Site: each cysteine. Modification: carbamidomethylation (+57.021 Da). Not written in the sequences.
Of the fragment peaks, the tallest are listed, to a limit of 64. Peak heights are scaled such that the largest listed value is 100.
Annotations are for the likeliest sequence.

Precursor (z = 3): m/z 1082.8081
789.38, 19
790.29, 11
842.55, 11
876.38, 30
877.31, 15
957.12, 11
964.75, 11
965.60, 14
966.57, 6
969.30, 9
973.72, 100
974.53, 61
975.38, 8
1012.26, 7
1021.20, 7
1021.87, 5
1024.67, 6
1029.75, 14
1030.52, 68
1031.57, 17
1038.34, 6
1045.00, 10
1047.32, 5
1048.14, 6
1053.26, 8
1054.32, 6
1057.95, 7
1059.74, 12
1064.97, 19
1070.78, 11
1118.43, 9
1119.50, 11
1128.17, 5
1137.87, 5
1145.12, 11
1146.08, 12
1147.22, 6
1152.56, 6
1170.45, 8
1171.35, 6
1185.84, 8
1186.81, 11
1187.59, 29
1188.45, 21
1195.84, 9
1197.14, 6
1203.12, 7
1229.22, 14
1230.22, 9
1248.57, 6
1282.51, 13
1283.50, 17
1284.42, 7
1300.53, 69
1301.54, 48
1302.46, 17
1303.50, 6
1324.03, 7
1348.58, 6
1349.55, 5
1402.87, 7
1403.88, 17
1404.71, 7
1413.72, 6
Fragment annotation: 789.38 (y7+), 790.29 (y7+ M+1), 876.38 (y8+), 877.31 (y8+ M+1), 973.72 (y18++), 1030.52 (y19++), 1064.97 (b20++), 1118.43 (y10+), 1170.45 (b11-NH3+), 1171.35 (b11-NH3+ M+1), 1187.59 (b11+), 1188.45 (b11+ M+1), 1282.51 (b12-H2O+), 1283.50 (b12-NH3+), 1284.42 (b12-NH3+ M+1), 1300.53 (b12+), 1301.54 (b12+ M+1), 1324.03 (y24++), 1348.58 (y12+), 1349.55 (y12+ M+1)
Match: QADVADQQTTELPAEN(deam)GETENQSPASEEEK (prob. 0.50) or QADVADQQTTELPAENGETEN(deam)QSPASEEEK (prob. 0.15) or QADVADQQTTELPAENGETENQ(deam)SPASEEEK (prob. 0.10) or QADVADQQ(deam)TTELPAENGETENQSPASEEEK (prob. 0.05)
The doubt is over which residue is modified.
Observed mass: 3245.402 Da

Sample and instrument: The sample was prepared from Mus musculus. Conditions of this sample: material: pulmonary artery smooth muscle cells; genotype: BMPR2 mutant, PERK conditional knockout; treatment: hypoxia. Protein digestion was performed with trypsin. Instrument of acquisition: Orbitrap Fusion ETD. The fragment scans are low resolution (about ±0.5 m/z).